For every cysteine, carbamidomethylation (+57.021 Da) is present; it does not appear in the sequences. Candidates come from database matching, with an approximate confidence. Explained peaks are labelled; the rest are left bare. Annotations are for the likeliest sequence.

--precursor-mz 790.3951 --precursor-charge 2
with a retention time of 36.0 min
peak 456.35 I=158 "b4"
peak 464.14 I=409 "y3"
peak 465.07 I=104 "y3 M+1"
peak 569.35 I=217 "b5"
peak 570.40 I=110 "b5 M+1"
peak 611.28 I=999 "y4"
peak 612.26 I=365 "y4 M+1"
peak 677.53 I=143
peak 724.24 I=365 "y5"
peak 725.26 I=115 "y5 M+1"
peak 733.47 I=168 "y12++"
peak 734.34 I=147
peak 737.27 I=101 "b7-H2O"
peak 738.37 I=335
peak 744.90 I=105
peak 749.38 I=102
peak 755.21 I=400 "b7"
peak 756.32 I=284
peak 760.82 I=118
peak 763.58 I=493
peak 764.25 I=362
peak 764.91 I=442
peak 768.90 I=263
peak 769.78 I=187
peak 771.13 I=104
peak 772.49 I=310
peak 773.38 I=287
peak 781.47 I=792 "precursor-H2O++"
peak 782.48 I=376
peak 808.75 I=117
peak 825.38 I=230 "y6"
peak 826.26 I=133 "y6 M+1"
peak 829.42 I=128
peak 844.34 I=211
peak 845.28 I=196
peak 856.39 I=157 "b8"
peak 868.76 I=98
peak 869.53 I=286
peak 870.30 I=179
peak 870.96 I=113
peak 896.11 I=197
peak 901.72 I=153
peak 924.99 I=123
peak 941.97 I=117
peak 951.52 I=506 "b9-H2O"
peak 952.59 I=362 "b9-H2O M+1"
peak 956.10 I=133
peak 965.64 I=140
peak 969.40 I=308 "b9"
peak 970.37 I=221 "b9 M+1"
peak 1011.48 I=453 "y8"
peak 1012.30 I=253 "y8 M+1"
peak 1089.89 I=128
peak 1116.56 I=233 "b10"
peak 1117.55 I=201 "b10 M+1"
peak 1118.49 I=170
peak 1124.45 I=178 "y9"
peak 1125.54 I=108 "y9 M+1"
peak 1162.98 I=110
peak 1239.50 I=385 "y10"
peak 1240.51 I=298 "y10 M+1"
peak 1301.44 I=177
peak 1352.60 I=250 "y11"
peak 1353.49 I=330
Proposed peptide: NIIDIDATIFCER
Confidence: 99%
Monoisotopic mass: 1578.7712 Da
Error: +2.8 ppm
Intensity explained: 54%
Bonds covered: 9 of 12
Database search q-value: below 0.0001
Stretches of unproven order: D6-A7, C11-R13

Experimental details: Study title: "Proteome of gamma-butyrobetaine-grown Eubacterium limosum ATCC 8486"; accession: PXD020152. The specimen is from Eubacterium limosum. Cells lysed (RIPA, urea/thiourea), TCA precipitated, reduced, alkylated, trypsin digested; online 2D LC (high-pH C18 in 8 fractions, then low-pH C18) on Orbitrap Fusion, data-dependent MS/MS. The sample: strain: ATCC 8486; genome: CP019962.1; material: cells; treatment: gamma-butyrobetaine as growth substrate; dose: 50 mM; medium: defined anaerobic low salt medium. Enzymatic digestion was performed using trypsin. For these measurements the instrument was Orbitrap Fusion. The fragment scans are low resolution (about ±0.5 m/z).